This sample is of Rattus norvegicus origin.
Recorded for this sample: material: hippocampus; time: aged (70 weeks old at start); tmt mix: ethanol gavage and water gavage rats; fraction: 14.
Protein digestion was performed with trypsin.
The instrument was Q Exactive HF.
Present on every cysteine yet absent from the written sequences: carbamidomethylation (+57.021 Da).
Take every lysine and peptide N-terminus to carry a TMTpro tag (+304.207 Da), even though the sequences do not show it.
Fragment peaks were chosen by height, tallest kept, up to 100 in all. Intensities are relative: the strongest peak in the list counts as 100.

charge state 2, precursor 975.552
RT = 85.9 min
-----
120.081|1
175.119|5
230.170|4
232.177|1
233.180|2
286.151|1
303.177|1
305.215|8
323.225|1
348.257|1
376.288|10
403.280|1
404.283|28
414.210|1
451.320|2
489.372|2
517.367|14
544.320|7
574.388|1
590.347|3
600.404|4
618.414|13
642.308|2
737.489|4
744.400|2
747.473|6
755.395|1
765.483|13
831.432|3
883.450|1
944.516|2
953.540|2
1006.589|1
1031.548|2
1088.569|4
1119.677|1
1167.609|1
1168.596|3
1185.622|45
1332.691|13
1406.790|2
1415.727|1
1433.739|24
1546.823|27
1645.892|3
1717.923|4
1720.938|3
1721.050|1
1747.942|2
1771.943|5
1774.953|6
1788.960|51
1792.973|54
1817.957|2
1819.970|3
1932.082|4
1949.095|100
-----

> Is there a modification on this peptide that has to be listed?
No modification to report.

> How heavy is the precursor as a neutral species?
By the relation M = (m/z − 1.00728) × 2, M is 1949.089 Da.

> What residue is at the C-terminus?
Arginine (R)

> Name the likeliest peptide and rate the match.
  VITFPGSLSAELQQR (prob. 99%)

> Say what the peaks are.
imm(F) (120.081); y_1 (175.119); y_2-NH3 (286.151); y_2 (303.177); cleaved tag (305.215); a_1 (376.288); b_1 (404.283); y_3-NH3 (414.210); a_2 (489.372); b_2 (517.367); y_4 (544.320); b_3-H2O (600.404); b_3 (618.414); a_4 (737.489); y_6 (744.400); b_4-H2O (747.473); b_4 (765.483); y_7 (831.432); y_8 (944.516); b_7 (1006.589); y_9 (1031.548); y_10 (1088.569); b_8 (1119.677); y_11-H2O (1167.609); y_11-NH3 (1168.596); y_11 (1185.622); y_12 (1332.691); b_11 (1406.790); y_13-H2O (1415.727); y_13 (1433.739); y_14 (1546.823)

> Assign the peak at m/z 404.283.
m/z 404.283 is due to b_1, that is, the first residue (V), charge 1+.

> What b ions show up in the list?
b1, b2, b3, b4, b7, b8 and b11.

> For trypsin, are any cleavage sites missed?
The peptide contains none.

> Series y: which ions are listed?
y1, y2, y4, y6, y7, y8, y9, y10, y11, y12, y13 and y14.